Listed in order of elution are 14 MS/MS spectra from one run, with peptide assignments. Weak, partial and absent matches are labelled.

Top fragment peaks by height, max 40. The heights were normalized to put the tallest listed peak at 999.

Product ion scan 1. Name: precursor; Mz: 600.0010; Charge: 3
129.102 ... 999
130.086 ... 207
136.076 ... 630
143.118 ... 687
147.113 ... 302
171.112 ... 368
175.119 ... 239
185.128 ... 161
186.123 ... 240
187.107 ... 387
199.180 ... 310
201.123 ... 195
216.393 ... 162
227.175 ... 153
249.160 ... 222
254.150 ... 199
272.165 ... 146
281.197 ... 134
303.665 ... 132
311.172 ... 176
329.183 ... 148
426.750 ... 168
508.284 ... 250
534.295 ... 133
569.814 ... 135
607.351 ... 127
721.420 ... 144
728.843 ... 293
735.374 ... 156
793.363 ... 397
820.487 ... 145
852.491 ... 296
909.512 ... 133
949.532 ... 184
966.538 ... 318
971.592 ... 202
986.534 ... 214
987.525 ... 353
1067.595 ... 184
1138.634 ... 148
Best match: GKLTGYDIEVAKEVFK at M+1 (confidence 0.90)
Annotation:
129.102 y1-H2O
130.086 y1-NH3
136.076 Imm-Y
147.113 y1
186.123 b2
281.197 b3-H2O
311.172 internal AKE-H2O
329.183 internal AKE
721.420 y6
735.374 b7
820.487 y7
949.532 y8

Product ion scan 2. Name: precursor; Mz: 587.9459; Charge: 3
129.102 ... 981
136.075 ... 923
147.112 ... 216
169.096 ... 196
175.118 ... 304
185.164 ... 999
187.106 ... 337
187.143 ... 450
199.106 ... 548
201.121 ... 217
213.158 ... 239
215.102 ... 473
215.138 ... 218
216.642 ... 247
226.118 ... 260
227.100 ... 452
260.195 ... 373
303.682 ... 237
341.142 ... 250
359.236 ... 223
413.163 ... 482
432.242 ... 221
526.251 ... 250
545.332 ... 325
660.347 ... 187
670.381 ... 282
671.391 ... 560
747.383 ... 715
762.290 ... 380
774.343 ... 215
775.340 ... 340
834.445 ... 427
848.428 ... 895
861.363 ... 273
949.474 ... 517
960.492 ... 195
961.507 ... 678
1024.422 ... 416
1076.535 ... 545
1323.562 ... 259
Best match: VLPEADIYVYDNNSK and a sodium ion in place of a proton (+21.982 Da), position not fixed by the fragments (confidence 0.40); or other (confidence 0.60)
Annotation:
129.102 y1-H2O
136.075 Imm-Y
147.112 y1
185.164 a2
213.158 b2
413.163 internal PEAD
762.290 y6
775.340 y13++
861.363 y7
1024.422 y8
1323.562 y11

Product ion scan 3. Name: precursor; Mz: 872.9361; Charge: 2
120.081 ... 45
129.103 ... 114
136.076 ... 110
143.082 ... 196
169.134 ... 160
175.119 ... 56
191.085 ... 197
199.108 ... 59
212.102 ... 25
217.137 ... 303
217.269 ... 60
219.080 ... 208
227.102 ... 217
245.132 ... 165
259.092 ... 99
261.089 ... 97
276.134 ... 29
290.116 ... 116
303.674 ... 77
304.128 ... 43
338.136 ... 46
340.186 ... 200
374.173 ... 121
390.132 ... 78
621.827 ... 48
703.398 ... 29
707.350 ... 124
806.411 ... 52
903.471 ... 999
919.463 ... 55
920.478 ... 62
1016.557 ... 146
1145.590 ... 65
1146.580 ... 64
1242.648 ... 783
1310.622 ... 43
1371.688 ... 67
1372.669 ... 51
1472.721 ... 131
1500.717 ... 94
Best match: IMEEPELPVSATC[Propionamide]VR (confidence 0.70); or other (confidence 0.30)
Annotation:
175.119 y1
199.108 internal EP-CO
217.137 a2
227.102 internal EP
245.132 b2
259.092 internal EE
261.089 internal ME
340.186 internal PEL
374.173 b3
390.132 internal MEE
621.827 y11++
707.350 y6
806.411 y7
903.471 y8
1016.557 y9
1145.590 y10
1242.648 y11
1371.688 y12
1500.717 y13

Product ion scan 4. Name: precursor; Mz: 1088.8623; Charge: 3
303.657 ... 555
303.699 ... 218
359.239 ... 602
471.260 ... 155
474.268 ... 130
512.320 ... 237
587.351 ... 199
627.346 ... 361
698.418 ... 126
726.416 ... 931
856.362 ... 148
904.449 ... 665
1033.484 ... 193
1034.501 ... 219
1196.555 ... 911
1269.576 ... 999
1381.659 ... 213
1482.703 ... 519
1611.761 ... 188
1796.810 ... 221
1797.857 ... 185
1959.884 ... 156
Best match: VGVKQDVPNFGYYNAETGKYEGMEIDIAR at M+1 (confidence 0.90)
Annotation:
359.239 y3
474.268 y4
512.320 b5
587.351 y5
627.346 b6
698.418 a7
726.416 b7
904.449 y8
1033.484 y9
1034.501 b19++
1196.555 y10
1269.576 y22++
1381.659 y12
1482.703 y13
1611.761 y14
1796.810 y16
1959.884 y17

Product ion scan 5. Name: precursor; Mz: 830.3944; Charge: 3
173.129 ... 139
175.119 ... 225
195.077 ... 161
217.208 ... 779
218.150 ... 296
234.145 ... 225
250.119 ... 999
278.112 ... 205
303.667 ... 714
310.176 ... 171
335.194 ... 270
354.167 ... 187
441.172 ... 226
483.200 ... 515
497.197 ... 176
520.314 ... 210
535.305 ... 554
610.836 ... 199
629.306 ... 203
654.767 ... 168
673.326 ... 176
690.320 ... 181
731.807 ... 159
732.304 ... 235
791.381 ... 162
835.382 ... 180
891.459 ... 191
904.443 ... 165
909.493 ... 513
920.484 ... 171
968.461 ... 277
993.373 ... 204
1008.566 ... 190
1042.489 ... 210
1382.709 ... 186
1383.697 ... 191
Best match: NYYHDYHLSDATVNFISLTSK at M+1 (confidence 0.99)
Annotation:
234.145 y2
250.119 a2
278.112 b2
335.194 y3
441.172 b3
497.197 b7++
535.305 y5
654.767 b10++
731.807 b12-H2O++
732.304 b12-NH3++
909.493 y8
993.373 b7
1008.566 y9
1382.709 y13

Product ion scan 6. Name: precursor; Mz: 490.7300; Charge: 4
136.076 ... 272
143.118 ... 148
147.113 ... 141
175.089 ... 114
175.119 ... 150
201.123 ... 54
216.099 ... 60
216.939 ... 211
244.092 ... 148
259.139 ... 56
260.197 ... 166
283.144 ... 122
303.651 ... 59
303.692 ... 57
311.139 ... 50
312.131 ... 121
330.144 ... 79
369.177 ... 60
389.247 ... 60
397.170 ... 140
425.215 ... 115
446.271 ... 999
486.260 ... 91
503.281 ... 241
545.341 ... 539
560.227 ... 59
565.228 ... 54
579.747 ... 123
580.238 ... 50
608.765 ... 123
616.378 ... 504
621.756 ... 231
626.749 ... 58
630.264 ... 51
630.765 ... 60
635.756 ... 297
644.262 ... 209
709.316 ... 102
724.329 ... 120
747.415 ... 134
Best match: QSNITSLTSMGEAVNELK, carrying a calcium ion in place of two protons (+37.947 Da) at an undetermined site (confidence 0.40); or other (confidence 0.60)
Annotation:
147.113 y1
216.099 b2
260.197 y2
312.131 b3-H2O
330.144 b3
389.247 y3
425.215 b4-H2O
486.260 y4-NH3
503.281 y4
608.765 y11++

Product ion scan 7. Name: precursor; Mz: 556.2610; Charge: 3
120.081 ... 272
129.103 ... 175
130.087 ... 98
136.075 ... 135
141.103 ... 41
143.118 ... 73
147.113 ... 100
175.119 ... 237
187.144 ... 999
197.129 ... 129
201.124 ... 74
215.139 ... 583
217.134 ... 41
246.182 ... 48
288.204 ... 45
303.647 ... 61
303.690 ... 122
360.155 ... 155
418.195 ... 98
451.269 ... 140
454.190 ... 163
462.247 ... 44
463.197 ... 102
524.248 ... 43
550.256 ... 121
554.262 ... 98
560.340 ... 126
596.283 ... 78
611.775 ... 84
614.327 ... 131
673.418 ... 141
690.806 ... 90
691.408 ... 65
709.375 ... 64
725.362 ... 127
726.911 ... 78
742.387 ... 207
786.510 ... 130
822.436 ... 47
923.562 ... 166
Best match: ELTTDLVDQYYIR with a potassium ion in place of a proton (+37.956 Da) (unlocalised) (confidence 0.90)
Annotation:
136.075 Imm-Y
175.119 y1
215.139 a2
288.204 y2
451.269 y3
550.256 prec-H2O+++
554.262 y8++
611.775 y9++
614.327 y4
725.362 y5-NH3
742.387 y5

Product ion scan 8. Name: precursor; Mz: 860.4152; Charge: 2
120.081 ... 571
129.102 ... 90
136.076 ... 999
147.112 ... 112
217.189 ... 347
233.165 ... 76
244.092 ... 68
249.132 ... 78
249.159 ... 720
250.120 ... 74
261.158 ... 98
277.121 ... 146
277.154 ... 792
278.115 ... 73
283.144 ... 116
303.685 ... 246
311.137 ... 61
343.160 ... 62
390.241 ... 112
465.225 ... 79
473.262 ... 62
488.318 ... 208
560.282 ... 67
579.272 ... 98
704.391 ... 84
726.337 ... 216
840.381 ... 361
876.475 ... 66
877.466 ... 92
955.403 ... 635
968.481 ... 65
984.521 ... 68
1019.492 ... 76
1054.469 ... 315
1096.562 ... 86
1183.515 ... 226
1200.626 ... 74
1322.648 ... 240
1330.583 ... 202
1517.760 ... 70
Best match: LYLFEVN[Deamidated]NFNSSGSK (confidence 0.95)
Annotation:
120.081 Imm-F
129.102 y1-H2O
136.076 Imm-Y
147.112 y1
233.165 internal LF-CO
249.159 a2
261.158 internal LF
277.154 b2
390.241 b3
465.225 y5
579.272 y6
726.337 y7
840.381 y8
955.403 y9
1054.469 y10
1183.515 y11
1330.583 y12

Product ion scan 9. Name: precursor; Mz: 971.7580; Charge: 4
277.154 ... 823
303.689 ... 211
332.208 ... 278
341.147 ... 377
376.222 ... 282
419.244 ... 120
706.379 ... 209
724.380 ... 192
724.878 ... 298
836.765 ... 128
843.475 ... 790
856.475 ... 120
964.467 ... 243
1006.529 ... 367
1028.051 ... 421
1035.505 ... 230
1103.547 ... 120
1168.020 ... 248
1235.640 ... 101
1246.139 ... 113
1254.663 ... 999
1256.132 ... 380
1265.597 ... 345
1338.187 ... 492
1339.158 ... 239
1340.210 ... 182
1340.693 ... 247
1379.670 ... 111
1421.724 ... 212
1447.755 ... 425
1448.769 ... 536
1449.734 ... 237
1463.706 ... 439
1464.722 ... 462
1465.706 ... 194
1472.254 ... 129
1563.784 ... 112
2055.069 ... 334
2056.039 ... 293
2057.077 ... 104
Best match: YIVFSSTAATYGIPDEIPIKETTPQRPINPYGESK at M+1 (confidence 0.60); or other (confidence 0.40)
Annotation:
277.154 b2
376.222 b3
1028.051 y18++
1246.139 y22-H2O++
1340.210 y24++
1421.724 y25++
1472.254 y26++
2055.069 y18

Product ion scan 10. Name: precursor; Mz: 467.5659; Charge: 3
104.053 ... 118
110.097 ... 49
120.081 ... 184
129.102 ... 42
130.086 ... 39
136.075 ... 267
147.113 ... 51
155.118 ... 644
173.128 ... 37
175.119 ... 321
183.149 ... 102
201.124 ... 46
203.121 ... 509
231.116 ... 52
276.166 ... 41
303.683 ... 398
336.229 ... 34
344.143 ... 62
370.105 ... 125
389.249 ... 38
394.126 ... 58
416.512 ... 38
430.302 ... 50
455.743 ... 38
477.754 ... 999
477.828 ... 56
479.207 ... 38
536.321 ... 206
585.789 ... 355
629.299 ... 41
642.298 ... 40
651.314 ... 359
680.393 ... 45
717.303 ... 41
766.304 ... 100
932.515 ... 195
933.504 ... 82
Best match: VMTDPIADFLTR + a sodium ion in place of a proton (+21.982 Da) (site open) (confidence 0.90)
Annotation:
104.053 Imm-M
120.081 Imm-F
175.119 y1
203.121 a2
231.116 b2
276.166 y2
389.249 y3
477.754 y8++
536.321 y4
585.789 y10++
642.298 y11-H2O++
651.314 y11++

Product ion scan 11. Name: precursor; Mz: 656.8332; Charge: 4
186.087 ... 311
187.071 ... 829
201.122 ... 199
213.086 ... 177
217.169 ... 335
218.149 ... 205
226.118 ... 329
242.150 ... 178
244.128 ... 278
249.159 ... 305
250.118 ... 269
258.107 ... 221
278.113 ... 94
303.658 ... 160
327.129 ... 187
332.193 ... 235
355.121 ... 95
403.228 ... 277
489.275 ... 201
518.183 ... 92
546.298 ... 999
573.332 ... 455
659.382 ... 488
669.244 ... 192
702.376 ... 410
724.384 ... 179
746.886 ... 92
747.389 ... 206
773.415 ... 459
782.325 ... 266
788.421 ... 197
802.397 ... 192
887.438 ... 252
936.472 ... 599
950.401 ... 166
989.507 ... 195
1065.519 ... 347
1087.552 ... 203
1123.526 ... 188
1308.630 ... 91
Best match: N[Deamidated]AANYIDKLQALDKEYAEGLANAK (confidence 0.85); or NAAN[Deamidated]YIDKLQALDKEYAEGLANAK (confidence 0.10)
Annotation (top candidate):
186.087 internal AN
187.071 b2
201.122 y2-NH3
218.149 y2
242.150 internal LQ
244.128 internal DK
250.118 internal NY-CO
258.107 b3
278.113 internal NY
332.193 y3
355.121 b4-NH3
403.228 y4
518.183 b5-NH3
573.332 y6
702.376 y7
746.886 y14++
773.415 y8
802.397 y15-NH3++
936.472 y9
1065.519 y10
1308.630 y12

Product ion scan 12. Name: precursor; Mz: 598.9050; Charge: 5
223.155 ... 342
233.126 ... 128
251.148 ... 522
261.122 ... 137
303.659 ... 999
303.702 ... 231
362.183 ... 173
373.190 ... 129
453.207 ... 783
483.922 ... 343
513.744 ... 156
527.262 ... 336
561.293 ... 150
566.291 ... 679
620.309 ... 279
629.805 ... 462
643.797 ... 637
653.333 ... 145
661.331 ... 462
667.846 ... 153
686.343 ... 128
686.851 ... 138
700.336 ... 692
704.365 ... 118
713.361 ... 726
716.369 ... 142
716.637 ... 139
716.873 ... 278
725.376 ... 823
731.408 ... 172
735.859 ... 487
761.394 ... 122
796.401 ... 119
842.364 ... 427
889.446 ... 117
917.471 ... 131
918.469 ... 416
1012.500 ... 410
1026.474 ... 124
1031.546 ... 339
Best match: HLEFFNTHPYIAAPILGVTLALEEEK with a calcium ion in place of two protons (+37.947 Da) (unlocalised) (confidence 0.40); or other (confidence 0.60)
Annotation:
223.155 a2
251.148 b2
362.183 b3-H2O
513.744 b8++
527.262 b4
620.309 y11++
643.797 b10++
667.846 y12-H2O++
700.336 b11++
716.369 y13-H2O++
716.873 y13-NH3++
725.376 y13++
735.859 b12++
796.401 y15++
1026.474 b8

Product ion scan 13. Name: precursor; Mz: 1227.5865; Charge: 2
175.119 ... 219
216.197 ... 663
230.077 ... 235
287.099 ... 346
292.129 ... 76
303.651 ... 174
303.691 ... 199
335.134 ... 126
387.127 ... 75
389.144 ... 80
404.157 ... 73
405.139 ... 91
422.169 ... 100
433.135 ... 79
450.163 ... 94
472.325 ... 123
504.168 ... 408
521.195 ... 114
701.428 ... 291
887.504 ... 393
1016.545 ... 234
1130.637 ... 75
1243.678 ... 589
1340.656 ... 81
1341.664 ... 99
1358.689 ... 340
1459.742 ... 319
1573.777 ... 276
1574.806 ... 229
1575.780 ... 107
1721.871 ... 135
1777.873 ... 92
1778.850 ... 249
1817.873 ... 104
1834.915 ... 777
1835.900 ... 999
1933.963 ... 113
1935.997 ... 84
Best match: DNGYAVGGFNTN[Deamidated]NLEWTQAILR (confidence 0.98)
Annotation:
175.119 y1
230.077 b2
287.099 b3
292.129 internal GYA
335.134 internal NGY
433.135 b4-NH3
450.163 b4
472.325 y4
504.168 b5-NH3
521.195 b5
701.428 y6
887.504 y7
1016.545 y8
1243.678 y10
1341.664 y11-NH3
1358.689 y11
1459.742 y12
1573.777 y13
1777.873 y15
1817.873 y16-NH3
1834.915 y16
1933.963 y17

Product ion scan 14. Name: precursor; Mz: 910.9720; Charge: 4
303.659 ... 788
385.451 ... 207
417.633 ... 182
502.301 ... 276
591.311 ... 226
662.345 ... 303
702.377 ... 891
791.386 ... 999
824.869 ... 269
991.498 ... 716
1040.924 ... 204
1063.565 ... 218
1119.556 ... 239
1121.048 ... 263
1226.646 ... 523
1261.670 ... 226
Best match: AVGEAN[Deamidated]GKKEALEFDLVHELSIVAQSIEASLSER (confidence 0.55); or other (confidence 0.45)
Annotation:
591.311 y5
662.345 y6
791.386 y7
991.498 y9
1119.556 y10
1261.670 b24++

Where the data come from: Sample species: Streptococcus mutans serotype C. Experimental condition: material: cytoplasmic membrane; medium: Terleckyj defined medium; genotype: wild type. Peptides were produced with trypsin as the protease. Instrument: Q Exactive HF.